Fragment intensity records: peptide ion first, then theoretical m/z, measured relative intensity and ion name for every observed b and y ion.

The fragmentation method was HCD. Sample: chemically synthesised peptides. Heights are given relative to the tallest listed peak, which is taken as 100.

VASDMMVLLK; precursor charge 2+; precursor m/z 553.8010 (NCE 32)
(147.113 : 14) <y1>|(171.113 : 66) <b2>|(258.145 : 5) <b3>|(260.197 : 14) <y2>|(367.719 : 1) <y6^2>
(373.172 : 2) <b4>|(373.281 : 23) <y3>|(472.349 : 12) <y4>|(504.212 : 1) <b5>|(603.390 : 16) <y5>
(635.253 : 7) <b6>|(734.430 : 23) <y6>|(849.457 : 17) <y7>|(936.489 : 100) <y8>|(1007.526 : 45) <y9>

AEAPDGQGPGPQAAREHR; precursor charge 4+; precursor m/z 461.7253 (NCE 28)
(175.119 : 10) <y1>|(201.087 : 34) <b2>|(272.124 : 13) <b3>|(312.178 : 11) <y2>|(322.174 : 6) <y8^3>
(369.177 : 3) <b4>|(370.202 : 2) <y6^2>|(373.532 : 44) <y10^3>|(392.539 : 11) <y11^3>|(434.231 : 3) <y7^2>
(441.220 : 1) <y3>|(482.757 : 32) <y8^2>|(484.204 : 4) <b5>|(511.268 : 44) <y9^2>|(524.926 : 35) <y15^3>
(541.225 : 7) <b6>|(548.605 : 17) <y16^3>|(559.794 : 98) <y10^2>|(588.305 : 100) <y11^2>|(652.334 : 4) <y12^2>
(669.284 : 2) <b7>|(680.845 : 14) <y13^2>|(726.305 : 4) <b8>|(738.359 : 16) <y14^2>|(786.885 : 2) <y15^2>

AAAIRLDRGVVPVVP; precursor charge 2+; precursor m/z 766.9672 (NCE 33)
(116.071 : 18) <y1>|(215.139 : 12) <y2>|(411.260 : 6) <y4>|(561.841 : 24) <b11^2>|(610.367 : 6) <b12^2>
(659.901 : 53) <b13^2>|(660.411 : 24) <y12^2>|(695.930 : 29) <y13^2>|(709.436 : 100) <b14^2>|(711.415 : 24) <b7>
(822.520 : 18) <y8>

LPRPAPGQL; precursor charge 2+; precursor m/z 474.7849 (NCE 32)
(132.102 : 22) <y1>|(211.144 : 2) <b2>|(260.160 : 7) <y2>|(268.171 : 4) <b5^2>|(316.698 : 4) <b6^2>
(317.182 : 2) <y3>|(345.208 : 8) <b7^2>|(367.245 : 15) <b3>|(409.238 : 10) <b8^2>|(414.235 : 15) <y4>
(418.243 : 3) <y8^2>|(464.298 : 2) <b4>|(535.335 : 100) <b5>|(582.325 : 3) <y6>|(632.388 : 2) <b6>
(689.409 : 64) <b7>|(738.426 : 5) <y7>|(817.468 : 36) <b8>|(835.478 : 18) <y8>

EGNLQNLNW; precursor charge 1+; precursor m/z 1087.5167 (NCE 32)
(187.071 : 6) <b2>|(301.114 : 100) <b3>|(319.140 : 32) <y2>|(414.198 : 61) <b4>|(542.257 : 49) <b5>
(656.300 : 38) <b6>|(769.384 : 34) <b7>|(883.427 : 8) <b8>

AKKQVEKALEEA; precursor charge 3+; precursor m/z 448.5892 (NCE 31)
(200.139 : 74) <b2>|(219.098 : 17) <y2>|(328.234 : 29) <b3>|(342.706 : 9) <b6^2>|(406.753 : 31) <b7^2>
(442.272 : 100) <b8^2>|(456.293 : 46) <b4>|(498.814 : 66) <b9^2>|(555.361 : 40) <b5>|(563.335 : 77) <b10^2>
(627.856 : 23) <b11^2>|(684.404 : 66) <b6>|(812.499 : 29) <b7>|(883.536 : 20) <b8>